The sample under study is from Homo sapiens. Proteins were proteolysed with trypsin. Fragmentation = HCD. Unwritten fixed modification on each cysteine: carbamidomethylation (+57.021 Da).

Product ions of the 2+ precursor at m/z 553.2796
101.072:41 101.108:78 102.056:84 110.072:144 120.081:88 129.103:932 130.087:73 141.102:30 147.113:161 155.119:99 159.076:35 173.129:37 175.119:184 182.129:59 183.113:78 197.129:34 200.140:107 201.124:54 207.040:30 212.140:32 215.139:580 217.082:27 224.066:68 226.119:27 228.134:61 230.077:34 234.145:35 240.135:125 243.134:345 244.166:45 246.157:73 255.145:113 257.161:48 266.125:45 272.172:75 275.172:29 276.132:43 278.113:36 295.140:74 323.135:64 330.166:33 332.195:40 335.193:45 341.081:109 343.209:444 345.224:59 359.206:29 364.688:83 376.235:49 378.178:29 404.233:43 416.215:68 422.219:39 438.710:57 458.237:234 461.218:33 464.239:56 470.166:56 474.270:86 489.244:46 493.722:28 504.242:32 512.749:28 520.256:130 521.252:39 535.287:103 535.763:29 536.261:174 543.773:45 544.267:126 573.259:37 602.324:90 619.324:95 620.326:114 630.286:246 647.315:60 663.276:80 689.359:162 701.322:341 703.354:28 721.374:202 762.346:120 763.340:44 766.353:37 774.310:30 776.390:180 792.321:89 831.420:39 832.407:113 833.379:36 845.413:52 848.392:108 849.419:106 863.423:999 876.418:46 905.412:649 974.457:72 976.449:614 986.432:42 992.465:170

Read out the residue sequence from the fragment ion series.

The 2+ precursor at m/z 553.2796 corresponds to a neutral mass of 1104.545 Da.

Reading from the C-terminal end, the y series starts at water plus a proton (19.018):
y1 175.119: +156.101 = R
y2 246.157: +71.038 = A
y3 345.224: +99.067 = V
y4 474.270: +129.046 = E
y5 602.324: +128.054 = Q
y6 689.359: +87.035 = S
y7 776.390: +87.031 = S
y8 863.423: +87.033 = S
y9 992.465: +129.042 = E
The whole peptide (MH+) lies 113.09 above the last y ion, matching L/I

Take a proton (1.007) as the start and read the b series from the N-terminus:
b2 243.134: +242.127 = maybe E + L/I, or K + N; order not shown
b3 330.166: +87.032 = S

The peptide LESSSQEVAR is the match, with a theoretical mass of 1104.541 Da. Note that the steps do not separate L from I.

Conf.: confident
Peak assignments:
y1 175.119
y2 246.157
y3 345.224
y4 474.270
y5 602.324
y6 689.359
y7 776.390
y8 863.423
y9 992.465
b2 243.134
b3 330.166
y8-H2O 845.413
y9-H2O 974.457
a2 215.139
imm Q 101.072
imm E 102.056